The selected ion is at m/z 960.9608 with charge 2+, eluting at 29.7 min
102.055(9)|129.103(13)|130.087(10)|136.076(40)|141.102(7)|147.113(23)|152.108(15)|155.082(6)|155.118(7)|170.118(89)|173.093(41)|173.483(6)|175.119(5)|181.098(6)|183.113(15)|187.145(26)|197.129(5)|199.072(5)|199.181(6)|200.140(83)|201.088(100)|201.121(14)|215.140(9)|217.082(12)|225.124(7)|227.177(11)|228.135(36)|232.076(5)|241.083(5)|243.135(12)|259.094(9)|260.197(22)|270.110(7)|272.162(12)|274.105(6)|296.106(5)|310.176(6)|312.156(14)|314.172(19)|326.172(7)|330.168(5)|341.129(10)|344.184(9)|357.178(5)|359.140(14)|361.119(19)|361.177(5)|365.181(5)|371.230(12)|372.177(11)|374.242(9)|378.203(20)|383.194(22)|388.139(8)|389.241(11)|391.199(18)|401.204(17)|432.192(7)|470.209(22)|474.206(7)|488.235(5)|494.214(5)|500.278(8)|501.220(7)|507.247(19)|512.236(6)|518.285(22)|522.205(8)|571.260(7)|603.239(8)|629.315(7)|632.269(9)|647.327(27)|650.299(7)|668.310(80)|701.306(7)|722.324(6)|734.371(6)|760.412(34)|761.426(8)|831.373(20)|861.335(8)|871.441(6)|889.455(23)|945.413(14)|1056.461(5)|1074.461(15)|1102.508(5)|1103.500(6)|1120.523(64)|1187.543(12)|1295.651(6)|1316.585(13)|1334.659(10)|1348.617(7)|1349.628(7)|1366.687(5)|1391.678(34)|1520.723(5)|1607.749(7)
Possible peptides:
#1 AELSEGK[hydroxyisobutyryl]C[Carbamidomethyl]AELEEELK - 90%
Formula: C80H133N19O33S
Error: +1.9 ppm
Matched intensity: 44%
Backbone bonds with an ion: 13 of 15
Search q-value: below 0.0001
Taxon: Mus musculus
Stretches of unproven order: A1-E2, C8-A9
Peak annotations: 102.055 = imm E, 129.103 = y1-H2O, 130.087 = y1-NH3, 147.113 = y1, 173.093 = a2, 201.088 = b2, 260.197 = y2, 274.105 = int. SEG, 312.156 = int. ELS-H2O, 314.172 = b3, 330.168 = int. ELS, 361.119 = int. C[Carbamidomethyl]AE, 371.230 = y3-H2O, 372.177 = int. ELE, 383.194 = b4-H2O, 388.139 = int. EEE, 389.241 = y3, 401.204 = b4, 432.192 = int. GK[hydroxyisobutyryl]C[Carbamidomethyl], 474.206 = int. C[Carbamidomethyl]AEL, 488.235 = int. SEGK[hydroxyisobutyryl], 500.278 = y4-H2O, 501.220 = int. ELEE, 512.236 = b5-H2O, 518.285 = y4, 629.315 = y5-H2O, 647.327 = y5, 760.412 = y6, 831.373 = b14++, 871.441 = y7-H2O, 889.455 = y7, 1102.508 = y9-H2O, 1103.500 = y9-NH3, 1120.523 = y9, 1334.659 = y10, 1391.678 = y11, 1520.723 = y12, 1607.749 = y13

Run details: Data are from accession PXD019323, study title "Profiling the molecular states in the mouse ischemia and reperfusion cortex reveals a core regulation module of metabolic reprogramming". The sample material stems from Mus musculus. The protease used was trypsin. For these measurements the instrument was Q Exactive Plus and fragmentation was done by HCD.